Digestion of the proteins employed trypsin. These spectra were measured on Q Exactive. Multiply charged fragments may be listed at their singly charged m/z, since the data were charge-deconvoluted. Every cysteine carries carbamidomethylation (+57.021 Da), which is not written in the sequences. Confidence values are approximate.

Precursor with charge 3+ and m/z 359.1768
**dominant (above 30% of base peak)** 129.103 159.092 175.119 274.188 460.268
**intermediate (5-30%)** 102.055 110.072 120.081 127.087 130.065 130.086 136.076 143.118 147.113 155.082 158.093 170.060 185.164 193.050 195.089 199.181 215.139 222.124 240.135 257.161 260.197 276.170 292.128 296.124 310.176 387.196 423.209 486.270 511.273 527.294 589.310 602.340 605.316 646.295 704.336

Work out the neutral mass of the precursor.
1074.509 Da, obtained as 3 × (m/z − 1.00728).

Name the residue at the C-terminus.
The residue is arginine (R).

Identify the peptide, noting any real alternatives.
NEKDEWVR [firm, 99%]

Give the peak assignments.
y1 = 175.12; y2 = 274.19; y3 = 460.27; y4 = 589.31; y5 = 704.34; y1-NH3 = 158.09; y2-NH3 = 257.16; y3-NH3²⁺ = 222.12; immonium E = 102.06; immonium W = 159.09

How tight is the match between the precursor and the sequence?
We calculate m/z 359.1771, so the error is -0.8 ppm.

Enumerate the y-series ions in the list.
y1, y2, y3, y4 and y5.